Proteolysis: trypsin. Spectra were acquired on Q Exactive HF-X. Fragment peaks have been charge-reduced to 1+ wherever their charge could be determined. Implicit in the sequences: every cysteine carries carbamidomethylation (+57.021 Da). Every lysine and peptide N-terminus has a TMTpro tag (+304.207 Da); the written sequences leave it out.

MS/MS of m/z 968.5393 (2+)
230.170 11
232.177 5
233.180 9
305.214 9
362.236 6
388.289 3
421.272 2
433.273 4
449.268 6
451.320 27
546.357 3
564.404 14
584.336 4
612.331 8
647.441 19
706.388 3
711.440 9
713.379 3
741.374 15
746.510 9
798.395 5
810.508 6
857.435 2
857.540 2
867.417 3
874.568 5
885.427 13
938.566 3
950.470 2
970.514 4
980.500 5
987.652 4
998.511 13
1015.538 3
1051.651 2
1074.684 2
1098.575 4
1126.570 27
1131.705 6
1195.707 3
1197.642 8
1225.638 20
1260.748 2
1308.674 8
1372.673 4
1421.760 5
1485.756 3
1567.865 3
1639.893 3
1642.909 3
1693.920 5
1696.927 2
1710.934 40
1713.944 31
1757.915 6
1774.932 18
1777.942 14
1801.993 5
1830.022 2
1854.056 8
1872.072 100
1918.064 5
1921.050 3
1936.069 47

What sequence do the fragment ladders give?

Taking the precursor at m/z 968.5393 with its charge of 2+, we get a neutral mass of 1935.064 Da.

With water plus a proton (19.018) as the starting point, the y ladder from the C-terminus reads:
y1 451.320: +432.302 = K(+304.21)
y2 564.404: +113.084 = L/I
y3 711.440: +147.036 = M(+15.99)
y4 810.508: +99.068 = V
y5 938.566: +128.058 = Q
y6 1051.651: +113.085 = L/I
y8 1195.707: +144.056 = maybe G + S; order not shown
From: last y ion; to: whole peptide (MH+); difference: 740.36 = residues not identified by this step

With a proton (1.007) as the starting point, the b ladder from the N-terminus reads:
b1 362.236: +361.229 = G with the terminal +304.21
b2 449.268: +87.032 = S
b3 612.331: +163.063 = Y
b4 741.374: +129.043 = E
b5 798.395: +57.021 = G
b6 885.427: +87.032 = S
b7 998.511: +113.084 = L/I
b8 1126.570: +128.059 = Q
b9 1225.638: +99.068 = V
b10 1372.673: +147.035 = M(+15.99)
b11 1485.756: +113.083 = L/I
How far from the last b ion to MH+ minus water? 432.30 = K(+304.21)

Peptide match GSYEGSLQVM[+15.9949]LK; calc. mass 1935.063 Da. The mass differences alone cannot distinguish L from I.

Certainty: 99%
Interpreted peaks: intact tag (305.214); b1 (362.236); a2 (421.272); b2 (449.268); y1 (451.320); y2 (564.404); a3 (584.336); b3 (612.331); y3-CH4SO (647.441); y3 (711.440); a4 (713.379); b4 (741.374); y4-CH4SO (746.510); b5 (798.395); y4 (810.508); a6 (857.435); b6-H2O (867.417); y5-CH4SO (874.568); b6 (885.427); y5 (938.566); a7 (970.514); b7-H2O (980.500); y6-CH4SO (987.652); b7 (998.511); y6 (1051.651); y7-CH4SO (1074.684); a8 (1098.575); b8 (1126.570); y8-CH4SO (1131.705); y8 (1195.707); a9 (1197.642); b9 (1225.638); y9-CH4SO (1260.748); b10-CH4SO (1308.674); b10 (1372.673); b11-CH4SO (1421.760); b11 (1485.756); precursor (1936.069)